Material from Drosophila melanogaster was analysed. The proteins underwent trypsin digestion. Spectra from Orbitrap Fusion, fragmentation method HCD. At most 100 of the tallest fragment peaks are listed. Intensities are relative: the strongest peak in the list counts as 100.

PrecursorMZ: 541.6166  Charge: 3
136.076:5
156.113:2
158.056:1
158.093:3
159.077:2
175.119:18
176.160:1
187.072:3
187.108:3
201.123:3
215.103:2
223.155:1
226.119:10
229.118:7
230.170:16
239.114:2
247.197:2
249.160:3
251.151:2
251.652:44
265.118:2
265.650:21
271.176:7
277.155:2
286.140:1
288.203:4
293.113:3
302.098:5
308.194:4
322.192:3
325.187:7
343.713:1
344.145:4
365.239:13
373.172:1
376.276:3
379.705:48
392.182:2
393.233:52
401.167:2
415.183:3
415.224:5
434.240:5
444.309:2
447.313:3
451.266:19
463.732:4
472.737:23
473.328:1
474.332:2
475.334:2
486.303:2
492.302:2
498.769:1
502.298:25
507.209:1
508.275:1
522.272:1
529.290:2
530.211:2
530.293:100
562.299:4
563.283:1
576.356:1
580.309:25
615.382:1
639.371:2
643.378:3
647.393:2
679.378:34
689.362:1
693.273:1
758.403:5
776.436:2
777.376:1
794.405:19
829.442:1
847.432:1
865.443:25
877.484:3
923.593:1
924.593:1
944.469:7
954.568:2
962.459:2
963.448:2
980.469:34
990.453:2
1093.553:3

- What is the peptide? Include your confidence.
  (+229.16)-YHIDADVEYLR [99%]

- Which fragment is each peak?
  175.119 is y1 | 288.203 is y2 | 451.266 is y3 | 580.309 is y4 | 679.378 is y5 | 794.405 is y6 | 865.443 is y7 | 980.469 is y8 | 1093.553 is y9 | 393.233 is b1 | 530.293 is b2 | 265.650 is b2^2 | 643.378 is b3 | 322.192 is b3^2 | 758.403 is b4 | 379.705 is b4^2 | 829.442 is b5 | 415.224 is b5^2 | 944.469 is b6 | 472.737 is b6^2 | 522.272 is b7^2 | 158.093 is y1-17 | 271.176 is y2-17 | 434.240 is y3-17 | 562.299 is y4-18 | 563.283 is y4-17 | 777.376 is y6-17 | 847.432 is y7-18 | 962.459 is y8-18 | 963.448 is y8-17 | 463.732 is b6-18^2 | 365.239 is a1 | 502.298 is a2 | 615.382 is a3 | 159.077 is internal-DA-28 | 187.072 is internal-DA | 187.108 is internal-DV-28 | 201.123 is internal-ID-28 | 215.103 is internal-DV | 223.155 is internal-HI-28 | 229.118 is internal-ID | 249.160 is internal-YL-28 | 251.151 is internal-HI | 265.118 is internal-EY-28 | 277.155 is internal-YL | 286.140 is internal-ADV | 293.113 is internal-EY | 302.098 is internal-DAD | 344.145 is internal-DVE | 392.182 is internal-VEY | 401.167 is internal-DADV | 415.183 is internal-IDAD | 507.209 is internal-DVEY | 136.076 is imm(Y) | 230.170 is cleaved tag

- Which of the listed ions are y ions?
  y1, y2, y3, y4, y5, y6, y7, y8 and y9.

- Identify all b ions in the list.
  b1, b2, b3, b4, b5, b6 and b7.

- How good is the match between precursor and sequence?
  Calculated m/z: 541.6174; error: -1.4 ppm.